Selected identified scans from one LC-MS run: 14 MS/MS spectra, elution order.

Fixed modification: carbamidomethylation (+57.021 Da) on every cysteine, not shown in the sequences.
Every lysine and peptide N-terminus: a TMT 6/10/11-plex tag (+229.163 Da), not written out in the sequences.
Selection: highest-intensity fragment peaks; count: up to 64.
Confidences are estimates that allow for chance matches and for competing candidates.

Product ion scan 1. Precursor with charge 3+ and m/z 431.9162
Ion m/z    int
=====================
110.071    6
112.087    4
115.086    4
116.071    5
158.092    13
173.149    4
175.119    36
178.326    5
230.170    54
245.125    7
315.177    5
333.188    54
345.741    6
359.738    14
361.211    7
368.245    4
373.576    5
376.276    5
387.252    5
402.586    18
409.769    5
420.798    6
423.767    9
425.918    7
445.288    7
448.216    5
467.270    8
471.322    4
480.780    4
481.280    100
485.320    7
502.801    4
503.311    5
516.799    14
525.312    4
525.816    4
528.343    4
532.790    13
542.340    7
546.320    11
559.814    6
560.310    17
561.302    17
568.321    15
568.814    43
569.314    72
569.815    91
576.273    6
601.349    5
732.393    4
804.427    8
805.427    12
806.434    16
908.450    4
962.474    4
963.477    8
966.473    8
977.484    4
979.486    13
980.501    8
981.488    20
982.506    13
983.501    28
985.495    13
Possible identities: {"MKQDASR": "high"}
Calculated mass: 1292.7277 Da
Bond coverage: 6 of 6
Taxon: Homo sapiens
Explained peaks: imm R-NH3 at 112.09; y1-NH3 at 158.09; y1 at 175.12; cleaved tag at 230.17; y2-NH3 at 245.13; y3-H2O at 315.18; y3 at 333.19; b2++ at 359.74; b1 at 361.21; b3++ at 423.77; precursor-H2O+++ at 425.92; y4 at 448.22; y6++ at 467.27; b4++ at 481.28; b5++ at 516.80; b6++ at 560.31; y5 at 576.27; KQD internal at 601.35

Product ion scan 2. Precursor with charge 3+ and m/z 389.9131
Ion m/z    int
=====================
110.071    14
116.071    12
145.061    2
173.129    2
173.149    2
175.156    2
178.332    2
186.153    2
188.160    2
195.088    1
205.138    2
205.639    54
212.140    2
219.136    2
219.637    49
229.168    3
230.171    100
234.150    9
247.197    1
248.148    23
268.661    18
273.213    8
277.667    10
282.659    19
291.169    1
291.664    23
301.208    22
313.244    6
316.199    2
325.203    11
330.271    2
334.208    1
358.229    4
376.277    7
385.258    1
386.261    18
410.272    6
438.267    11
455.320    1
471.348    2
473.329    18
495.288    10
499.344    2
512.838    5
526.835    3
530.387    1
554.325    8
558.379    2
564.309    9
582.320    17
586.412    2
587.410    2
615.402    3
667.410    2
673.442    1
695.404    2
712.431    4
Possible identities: {"AHGSLKP": "high"}
Calculated mass: 1166.7177 Da
Bond coverage: 6 of 6
Taxon: Homo sapiens
Explained peaks: imm H at 110.07; y1 at 116.07; GS internal at 145.06; HG internal at 195.09; b2++ at 219.64; cleaved tag at 230.17; b3++ at 248.15; a1 at 273.21; b4-H2O++ at 282.66; b4++ at 291.66; b1 at 301.21; a2 at 410.27; b2 at 438.27; y2-H2O at 455.32; LK internal at 471.35; y2 at 473.33; b3 at 495.29; b6++ at 526.84; a4 at 554.33; SLK internal at 558.38; b4-H2O at 564.31; b4 at 582.32; y3 at 586.41; GSLK internal at 615.40; a5 at 667.41; y4 at 673.44; b5 at 695.40

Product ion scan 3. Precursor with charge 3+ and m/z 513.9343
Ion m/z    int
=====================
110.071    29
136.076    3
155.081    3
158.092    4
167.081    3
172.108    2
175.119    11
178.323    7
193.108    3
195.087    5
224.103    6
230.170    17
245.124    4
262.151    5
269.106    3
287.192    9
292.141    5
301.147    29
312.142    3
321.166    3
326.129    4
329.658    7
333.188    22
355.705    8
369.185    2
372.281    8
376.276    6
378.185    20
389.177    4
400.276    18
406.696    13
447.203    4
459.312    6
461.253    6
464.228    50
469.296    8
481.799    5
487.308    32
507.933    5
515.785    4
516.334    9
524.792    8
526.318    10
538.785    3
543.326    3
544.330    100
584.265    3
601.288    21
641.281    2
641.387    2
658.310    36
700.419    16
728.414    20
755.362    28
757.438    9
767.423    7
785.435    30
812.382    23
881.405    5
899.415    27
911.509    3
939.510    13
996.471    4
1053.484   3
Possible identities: {"GLSGPSGPGHMASR": "high"}
Calculated mass: 1538.7827 Da
Bond coverage: 13 of 13
Taxon: Homo sapiens
Explained peaks: imm H at 110.07; GP internal at 155.08; y1-NH3 at 158.09; y1 at 175.12; GH internal at 195.09; y4-NH3++ at 224.10; cleaved tag at 230.17; y2-NH3 at 245.12; y2 at 262.15; HM internal at 269.11; b1 at 287.19; y5-H2O++ at 292.14; y5++ at 301.15; GHM internal at 326.13; y6++ at 329.66; y3 at 333.19; a2 at 372.28; y7++ at 378.19; b2 at 400.28; y8++ at 406.70; y4-NH3 at 447.20; a3 at 459.31; y4 at 464.23; b3-H2O at 469.30; b3 at 487.31; precursor-H2O+++ at 507.93; a4 at 516.33; b4-H2O at 526.32; b10++ at 538.79; b4 at 544.33; y5-NH3 at 584.27; y5 at 601.29; y6-NH3 at 641.28; b5 at 641.39; y6 at 658.31; a6 at 700.42; b6 at 728.41; y7 at 755.36; a7 at 757.44; b7-H2O at 767.42; b7 at 785.44; y8 at 812.38; y9-H2O at 881.41; y9 at 899.42; a9 at 911.51; b9 at 939.51; y10 at 996.47; y11 at 1053.48

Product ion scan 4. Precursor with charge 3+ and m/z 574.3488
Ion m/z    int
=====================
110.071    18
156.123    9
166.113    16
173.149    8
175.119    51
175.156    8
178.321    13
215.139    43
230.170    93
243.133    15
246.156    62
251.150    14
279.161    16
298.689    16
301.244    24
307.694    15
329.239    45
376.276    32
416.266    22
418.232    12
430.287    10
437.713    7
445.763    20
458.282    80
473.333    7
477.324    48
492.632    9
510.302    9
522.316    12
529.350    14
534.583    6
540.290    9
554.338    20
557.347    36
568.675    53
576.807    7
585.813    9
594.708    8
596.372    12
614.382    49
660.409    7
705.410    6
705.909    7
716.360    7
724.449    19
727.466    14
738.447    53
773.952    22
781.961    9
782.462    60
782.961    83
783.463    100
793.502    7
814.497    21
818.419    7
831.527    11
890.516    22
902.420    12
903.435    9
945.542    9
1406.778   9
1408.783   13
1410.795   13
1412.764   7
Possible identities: {"KMGDKVEAR": "fairly high"}
Calculated mass: 1720.0274 Da
Bond coverage: 3 of 8
Taxon: Homo sapiens
Explained peaks: y1 at 175.12; cleaved tag at 230.17; y2 at 246.16; y5++ at 416.27; b4++ at 445.76; precursor-NH3+++ at 568.68; b7++ at 738.45; y5-NH3 at 814.50; y5 at 831.53; b4 at 890.52

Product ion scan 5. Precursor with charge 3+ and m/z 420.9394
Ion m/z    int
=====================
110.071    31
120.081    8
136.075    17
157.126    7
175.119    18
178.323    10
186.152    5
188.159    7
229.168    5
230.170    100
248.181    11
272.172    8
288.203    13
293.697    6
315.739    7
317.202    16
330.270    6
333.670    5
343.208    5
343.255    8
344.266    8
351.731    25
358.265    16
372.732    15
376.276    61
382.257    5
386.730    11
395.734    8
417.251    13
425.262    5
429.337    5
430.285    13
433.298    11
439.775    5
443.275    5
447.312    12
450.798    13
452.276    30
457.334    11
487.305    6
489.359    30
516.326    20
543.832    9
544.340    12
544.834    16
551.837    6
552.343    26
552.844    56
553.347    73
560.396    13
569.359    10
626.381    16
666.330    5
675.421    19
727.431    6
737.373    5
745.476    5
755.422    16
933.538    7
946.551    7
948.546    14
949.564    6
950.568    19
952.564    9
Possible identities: {"SLRGELK": "fairly high"}
Calculated mass: 1259.7967 Da
Bond coverage: 5 of 6
Taxon: Homo sapiens
Explained peaks: cleaved tag at 230.17; b3++ at 293.70; b1 at 317.20; y1-H2O at 358.27; y1 at 376.28; b5++ at 386.73; b2 at 430.29; b6++ at 443.28; y2 at 489.36; b3-NH3 at 569.36; b4-NH3 at 626.38; y4 at 675.42; b5-NH3 at 755.42

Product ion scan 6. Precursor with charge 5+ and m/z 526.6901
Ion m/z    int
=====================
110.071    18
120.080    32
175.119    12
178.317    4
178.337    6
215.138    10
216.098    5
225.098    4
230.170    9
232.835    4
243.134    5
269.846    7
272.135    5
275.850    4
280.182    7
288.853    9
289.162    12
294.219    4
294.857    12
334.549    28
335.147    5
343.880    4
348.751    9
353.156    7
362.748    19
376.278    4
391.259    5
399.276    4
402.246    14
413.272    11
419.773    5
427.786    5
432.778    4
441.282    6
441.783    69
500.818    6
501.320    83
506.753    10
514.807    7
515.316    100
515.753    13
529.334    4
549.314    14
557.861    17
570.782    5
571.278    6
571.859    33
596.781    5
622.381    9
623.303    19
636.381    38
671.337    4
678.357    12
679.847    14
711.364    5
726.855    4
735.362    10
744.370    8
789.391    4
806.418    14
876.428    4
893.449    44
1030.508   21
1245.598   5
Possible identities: {"KHTGFLEISQHSQEFINR": "high"}
Calculated mass: 2628.4178 Da
Bond coverage: 16 of 17
Taxon: Homo sapiens
Explained peaks: imm H at 110.07; imm F at 120.08; y1 at 175.12; LE-CO internal at 215.14; SQ internal at 216.10; HS internal at 225.10; cleaved tag at 230.17; LE internal at 243.13; y2-NH3 at 272.14; b3+++ at 275.85; y2 at 289.16; b1++ at 294.22; b4+++ at 294.86; SQH-H2O internal at 335.15; b5+++ at 343.88; SQH internal at 353.16; b2++ at 362.75; y3 at 402.25; b3++ at 413.27; b4-H2O++ at 432.78; b4++ at 441.78; y8-H2O++ at 506.75; b5++ at 515.32; y8++ at 515.75; y4 at 549.31; y9-H2O++ at 570.78; y9-NH3++ at 571.28; b6++ at 571.86; y10++ at 623.30; b7++ at 636.38; y11-NH3++ at 671.34; y5 at 678.36; y11++ at 679.85; y12-H2O++ at 735.36; y12++ at 744.37; y6-NH3 at 789.39; y6 at 806.42; y7-NH3 at 876.43; y7 at 893.45; y8 at 1030.51; y10 at 1245.60

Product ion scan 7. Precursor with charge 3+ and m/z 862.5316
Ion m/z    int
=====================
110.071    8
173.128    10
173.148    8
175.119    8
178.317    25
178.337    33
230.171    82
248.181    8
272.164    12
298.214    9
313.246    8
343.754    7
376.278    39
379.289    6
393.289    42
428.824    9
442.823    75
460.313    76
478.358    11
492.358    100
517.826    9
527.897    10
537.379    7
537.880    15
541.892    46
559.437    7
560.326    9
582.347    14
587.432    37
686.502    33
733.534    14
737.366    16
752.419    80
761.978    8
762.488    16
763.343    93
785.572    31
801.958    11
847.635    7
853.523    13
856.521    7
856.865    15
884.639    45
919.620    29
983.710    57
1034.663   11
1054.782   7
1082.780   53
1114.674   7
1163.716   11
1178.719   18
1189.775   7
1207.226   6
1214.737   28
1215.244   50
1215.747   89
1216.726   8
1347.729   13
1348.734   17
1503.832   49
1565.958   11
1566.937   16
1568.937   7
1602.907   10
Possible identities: {"KVVVVVPNEEDWKK": "high"}
Calculated mass: 2584.5764 Da
Bond coverage: 11 of 13
Taxon: Homo sapiens
Explained peaks: cleaved tag at 230.17; VVV internal at 298.21; b2++ at 343.75; y1 at 376.28; b3++ at 393.29; b4++ at 442.82; y3++ at 460.31; b5++ at 492.36; y4++ at 517.83; b6++ at 541.89; a1 at 559.44; y5++ at 582.35; b1 at 587.43; b2 at 686.50; y2 at 733.53; y8++ at 752.42; b3 at 785.57; y9++ at 801.96; precursor-NH3+++ at 856.87; b4 at 884.64; y3 at 919.62; b5 at 983.71; a6 at 1054.78; b6 at 1082.78; y8 at 1503.83; y9 at 1602.91

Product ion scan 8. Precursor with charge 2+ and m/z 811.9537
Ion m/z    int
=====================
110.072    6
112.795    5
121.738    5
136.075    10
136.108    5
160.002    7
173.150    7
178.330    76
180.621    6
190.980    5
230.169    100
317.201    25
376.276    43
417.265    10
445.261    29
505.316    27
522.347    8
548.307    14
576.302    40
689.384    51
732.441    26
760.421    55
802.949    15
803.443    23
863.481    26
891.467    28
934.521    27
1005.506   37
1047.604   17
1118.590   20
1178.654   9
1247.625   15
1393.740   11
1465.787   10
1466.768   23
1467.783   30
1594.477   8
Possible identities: {"SQMLAMNIEK": "high"}
Calculated mass: 1621.8937 Da
Bond coverage: 9 of 9
Taxon: Homo sapiens
Explained peaks: cleaved tag at 230.17; b1 at 317.20; y1 at 376.28; a2 at 417.27; b2 at 445.26; y2 at 505.32; a3 at 548.31; b3 at 576.30; b4 at 689.38; y4 at 732.44; b5 at 760.42; precursor-H2O++ at 802.95; precursor-NH3++ at 803.44; y5 at 863.48; b6 at 891.47; y6 at 934.52; b7 at 1005.51; y7 at 1047.60; b8 at 1118.59; y8 at 1178.65; b9 at 1247.63

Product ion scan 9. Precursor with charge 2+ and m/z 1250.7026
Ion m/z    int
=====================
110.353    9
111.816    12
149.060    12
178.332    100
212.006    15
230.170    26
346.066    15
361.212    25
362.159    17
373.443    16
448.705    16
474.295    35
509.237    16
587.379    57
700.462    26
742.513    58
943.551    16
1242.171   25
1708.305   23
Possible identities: {"MILIQDGSQNTNVDKPLR": "fairly high"}
Calculated mass: 2499.3885 Da
Bond coverage: 6 of 17
Taxon: Homo sapiens
Explained peaks: cleaved tag at 230.17; b1 at 361.21; b2 at 474.30; b3 at 587.38; b4 at 700.46; y4 at 742.51; b6 at 943.55

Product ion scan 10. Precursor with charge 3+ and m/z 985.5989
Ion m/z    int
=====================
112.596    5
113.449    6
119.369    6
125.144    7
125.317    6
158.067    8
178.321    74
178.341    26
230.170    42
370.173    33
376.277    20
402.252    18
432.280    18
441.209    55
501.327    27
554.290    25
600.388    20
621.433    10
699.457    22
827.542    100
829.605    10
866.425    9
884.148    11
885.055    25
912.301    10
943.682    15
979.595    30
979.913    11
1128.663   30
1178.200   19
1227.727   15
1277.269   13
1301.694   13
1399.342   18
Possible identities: {"TAVVVGTITDDVRVQEVPKLK": "fairly high"}
Calculated mass: 2953.7784 Da
Bond coverage: 8 of 20
Taxon: Homo sapiens
Explained peaks: cleaved tag at 230.17; y1 at 376.28; b2 at 402.25; b3 at 501.33; b4 at 600.39; b5 at 699.46; y10++ at 827.54; y3-NH3 at 829.61; y11++ at 885.06; y4 at 943.68; precursor-H2O+++ at 979.60; precursor-NH3+++ at 979.91; y16++ at 1128.66; y17++ at 1178.20; y18++ at 1227.73; y19++ at 1277.27; b11 at 1301.69

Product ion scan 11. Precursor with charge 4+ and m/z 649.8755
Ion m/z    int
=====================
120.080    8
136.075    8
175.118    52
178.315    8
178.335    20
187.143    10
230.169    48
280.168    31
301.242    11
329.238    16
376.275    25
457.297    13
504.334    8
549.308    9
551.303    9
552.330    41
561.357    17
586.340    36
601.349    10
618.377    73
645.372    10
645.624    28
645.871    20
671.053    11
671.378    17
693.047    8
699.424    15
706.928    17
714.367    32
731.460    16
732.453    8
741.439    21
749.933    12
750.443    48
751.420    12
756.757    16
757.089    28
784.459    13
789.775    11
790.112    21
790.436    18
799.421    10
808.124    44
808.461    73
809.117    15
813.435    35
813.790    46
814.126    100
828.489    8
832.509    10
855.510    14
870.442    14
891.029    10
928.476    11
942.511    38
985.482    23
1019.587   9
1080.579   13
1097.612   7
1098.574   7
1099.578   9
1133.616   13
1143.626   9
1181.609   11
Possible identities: {"VQELQDKLSPLAQELRDR": "high"}
Calculated mass: 2595.4750 Da
Bond coverage: 11 of 17
Taxon: Bos taurus
Explained peaks: y1 at 175.12; cleaved tag at 230.17; y4++ at 280.17; a1 at 301.24; b1 at 329.24; b2 at 457.30; y9++ at 549.31; y12+++ at 552.33; b3 at 586.34; QDK internal at 601.35; precursor-H2O++++ at 645.37; precursor-NH3++++ at 645.62; precursor-NH3++++ M+1 at 645.87; y15+++ at 671.05; b4 at 699.42; b8++ at 706.93; b9-H2O++ at 741.44; b9++ at 750.44; y17+++ at 756.76; y17+++ M+1 at 757.09; b17+++ at 808.12; b17+++ M+1 at 808.46; b11++ at 855.51; y7-NH3 at 870.44; b12++ at 891.03; b6 at 942.51; b14++ at 1019.59; y9-NH3 at 1080.58; y9 at 1097.61

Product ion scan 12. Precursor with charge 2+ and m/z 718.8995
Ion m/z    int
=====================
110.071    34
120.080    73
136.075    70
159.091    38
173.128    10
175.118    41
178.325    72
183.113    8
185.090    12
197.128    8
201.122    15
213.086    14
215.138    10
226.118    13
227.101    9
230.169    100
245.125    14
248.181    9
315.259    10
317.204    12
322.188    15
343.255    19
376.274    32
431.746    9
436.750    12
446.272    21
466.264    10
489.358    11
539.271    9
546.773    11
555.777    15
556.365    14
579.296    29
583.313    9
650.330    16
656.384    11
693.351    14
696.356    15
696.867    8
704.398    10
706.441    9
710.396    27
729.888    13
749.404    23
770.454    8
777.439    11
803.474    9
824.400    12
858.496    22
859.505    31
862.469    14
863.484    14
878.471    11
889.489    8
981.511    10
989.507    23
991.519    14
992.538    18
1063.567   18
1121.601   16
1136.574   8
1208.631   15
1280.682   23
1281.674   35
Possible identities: {"SFDAVLEALSR": "high"}
Calculated mass: 1435.7874 Da
Bond coverage: 6 of 10
Taxon: Homo sapiens
Explained peaks: imm F at 120.08; y1 at 175.12; cleaved tag at 230.17; y2-NH3 at 245.13; b1 at 317.20; y4 at 446.27; b3 at 579.30; b4 at 650.33; precursor-NH3++ at 710.40; b5 at 749.40; y7-NH3 at 770.45; y8 at 858.50; b7 at 991.52

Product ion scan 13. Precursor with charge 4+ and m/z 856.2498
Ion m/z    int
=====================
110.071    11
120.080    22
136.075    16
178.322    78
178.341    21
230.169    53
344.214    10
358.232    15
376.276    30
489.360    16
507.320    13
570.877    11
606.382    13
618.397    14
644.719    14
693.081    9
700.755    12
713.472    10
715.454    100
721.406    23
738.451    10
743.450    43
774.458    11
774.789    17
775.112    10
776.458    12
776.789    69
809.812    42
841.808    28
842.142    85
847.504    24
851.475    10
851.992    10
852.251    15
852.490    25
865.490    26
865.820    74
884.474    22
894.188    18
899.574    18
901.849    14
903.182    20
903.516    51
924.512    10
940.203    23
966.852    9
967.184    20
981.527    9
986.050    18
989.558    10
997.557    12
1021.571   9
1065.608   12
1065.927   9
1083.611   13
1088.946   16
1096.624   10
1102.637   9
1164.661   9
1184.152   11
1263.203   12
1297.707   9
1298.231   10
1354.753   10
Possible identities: {"NLGIGKVSSFEEKMISDAIPELK": "fairly high"}
Calculated mass: 3420.9714 Da
Bond coverage: 10 of 22
Taxon: Homo sapiens
Explained peaks: imm F at 120.08; cleaved tag at 230.17; b1 at 344.21; y4++ at 358.23; y1 at 376.28; y2 at 489.36; b7++ at 570.88; y3 at 618.40; b13+++ at 693.08; y4 at 715.45; b15+++ at 774.46; b15+++ M+1 at 774.79; b17+++ at 841.81; b12-H2O++ at 851.48; precursor-NH3++++ at 851.99; b18+++ at 865.49; b18+++ M+1 at 865.82; y6 at 899.57; b19+++ at 903.18; b19+++ M+1 at 903.52; y8-H2O at 1083.61; b18++ at 1297.71
Another precursor seems to contribute: ANEFLEVGKKQPALDVLYDVMK (4+), giving y2 at 507.32; y3 at 606.38; y5 at 884.47; y6 at 997.56; y7 at 1096.62

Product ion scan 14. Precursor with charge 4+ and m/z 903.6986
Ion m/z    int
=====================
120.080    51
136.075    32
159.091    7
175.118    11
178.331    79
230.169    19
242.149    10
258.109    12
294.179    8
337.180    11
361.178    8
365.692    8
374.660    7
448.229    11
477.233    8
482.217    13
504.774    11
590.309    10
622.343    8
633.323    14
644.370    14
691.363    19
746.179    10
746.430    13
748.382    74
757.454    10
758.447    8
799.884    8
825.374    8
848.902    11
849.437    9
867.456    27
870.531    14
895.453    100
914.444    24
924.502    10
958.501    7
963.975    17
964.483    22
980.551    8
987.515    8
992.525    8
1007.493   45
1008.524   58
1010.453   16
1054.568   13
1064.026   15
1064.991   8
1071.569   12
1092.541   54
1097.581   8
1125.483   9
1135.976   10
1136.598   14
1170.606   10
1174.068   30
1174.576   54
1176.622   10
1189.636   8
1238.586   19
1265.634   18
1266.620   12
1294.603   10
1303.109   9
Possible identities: {"SCLTGFLQEYGLSVMVKDDYVHEFCR": "high"}
Calculated mass: 3610.7664 Da
Bond coverage: 18 of 25
Taxon: Homo sapiens
Explained peaks: imm F at 120.08; imm Y at 136.08; y1 at 175.12; cleaved tag at 230.17; LQ internal at 242.15; QE internal at 258.11; y5++ at 374.66; b2 at 477.23; y3 at 482.22; b3 at 590.31; b4 at 691.36; b5 at 748.38; a6 at 867.46; b6 at 895.45; y12++ at 914.44; y13++ at 963.98; y13++ M+1 at 964.48; y14++ at 1007.49; b7 at 1008.52; y7 at 1010.45; y15++ at 1064.03; y16++ at 1092.54; y8 at 1125.48; b8 at 1136.60; y17++ at 1174.07; y17++ M+1 at 1174.58; y18++ at 1238.59; b9 at 1265.63

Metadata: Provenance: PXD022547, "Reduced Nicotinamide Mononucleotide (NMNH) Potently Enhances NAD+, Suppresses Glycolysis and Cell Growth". The sample was prepared from Homo sapiens. Conditions of this sample: material: cultured cells. The protein sample was treated with trypsin for digestion. Instrument: Orbitrap Fusion Lumos; fragmentation: HCD.